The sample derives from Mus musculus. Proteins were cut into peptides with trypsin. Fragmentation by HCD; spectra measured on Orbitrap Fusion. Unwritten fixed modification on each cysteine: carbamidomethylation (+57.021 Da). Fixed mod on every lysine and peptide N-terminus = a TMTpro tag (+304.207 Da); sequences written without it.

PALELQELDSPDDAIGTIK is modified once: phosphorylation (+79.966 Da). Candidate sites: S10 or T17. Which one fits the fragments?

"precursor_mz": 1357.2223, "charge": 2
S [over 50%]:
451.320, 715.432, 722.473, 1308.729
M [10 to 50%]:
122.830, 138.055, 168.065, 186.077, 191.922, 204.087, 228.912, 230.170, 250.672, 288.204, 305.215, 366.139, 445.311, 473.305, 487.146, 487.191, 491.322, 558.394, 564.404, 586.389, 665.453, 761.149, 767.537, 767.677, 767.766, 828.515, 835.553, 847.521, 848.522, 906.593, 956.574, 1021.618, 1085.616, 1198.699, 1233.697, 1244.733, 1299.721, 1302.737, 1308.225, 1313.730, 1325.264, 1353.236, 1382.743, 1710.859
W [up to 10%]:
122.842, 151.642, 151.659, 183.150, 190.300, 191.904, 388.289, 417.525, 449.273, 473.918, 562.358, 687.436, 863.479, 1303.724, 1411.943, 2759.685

S10 accounts for y4 at 722.473, y6 at 906.593 and y9 at 1233.697, which T17 cannot do. The site is S10, that is, PALELQELDS(+79.97)PDDAIGTIK.

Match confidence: high, 99%
Marked peaks: intact tag = 305.215 | a2 = 445.311 | y1 = 451.320 | b2 = 473.305 | a3 = 558.394 | y2 = 564.404 | b3 = 586.389 | y3 = 665.453 | a4 = 687.436 | b4 = 715.432 | y4 = 722.473 | b5 = 828.515 | y5 = 835.553 | y6 = 906.593 | b6 = 956.574 | y7 = 1021.618 | b7 = 1085.616 | b8 = 1198.699 | y9 = 1233.697 | p-H3PO4^2 = 1308.225 | b9 = 1313.730 | b10-H3PO4 = 1382.743